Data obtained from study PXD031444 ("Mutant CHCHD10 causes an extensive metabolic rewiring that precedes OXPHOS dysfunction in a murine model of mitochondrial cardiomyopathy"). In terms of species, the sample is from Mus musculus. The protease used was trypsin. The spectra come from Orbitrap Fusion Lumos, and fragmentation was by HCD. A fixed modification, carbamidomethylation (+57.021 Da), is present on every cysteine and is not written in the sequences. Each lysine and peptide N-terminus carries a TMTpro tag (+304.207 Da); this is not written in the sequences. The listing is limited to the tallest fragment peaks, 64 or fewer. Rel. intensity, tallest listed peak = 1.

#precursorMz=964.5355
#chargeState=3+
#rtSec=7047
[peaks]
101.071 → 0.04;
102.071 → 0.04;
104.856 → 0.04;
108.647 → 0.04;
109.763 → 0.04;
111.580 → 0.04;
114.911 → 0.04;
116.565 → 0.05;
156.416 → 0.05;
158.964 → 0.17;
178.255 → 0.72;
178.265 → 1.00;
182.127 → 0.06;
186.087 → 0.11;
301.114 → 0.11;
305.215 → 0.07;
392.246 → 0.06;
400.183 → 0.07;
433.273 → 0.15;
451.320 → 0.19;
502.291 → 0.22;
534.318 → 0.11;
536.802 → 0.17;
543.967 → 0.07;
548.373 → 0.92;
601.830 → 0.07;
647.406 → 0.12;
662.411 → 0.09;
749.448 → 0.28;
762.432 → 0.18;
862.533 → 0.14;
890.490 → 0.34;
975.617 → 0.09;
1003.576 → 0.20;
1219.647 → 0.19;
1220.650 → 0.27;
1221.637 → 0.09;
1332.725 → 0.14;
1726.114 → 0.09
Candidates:
1) QTLDQLSEIGQDVGQLLSNPK, probability 0.99
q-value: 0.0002
Taxon: Mus musculus
Order not shown by the fragments: S7-E8, G10-Q15
Explained peaks: y1 (451.32), y2 (548.37), y3 (662.41), y4 (749.45), y5 (862.53), y6 (975.62), b1 (433.27), b2 (534.32), b3 (647.41), b4 (762.43), b5 (890.49), b6 (1003.58), b8 (1219.65), b9 (1332.73), internal GQ (186.09), internal GQD (301.11), internal GQDV (400.18), imm(Q) (101.07), intact tag (305.22), b8 isotope (1220.65)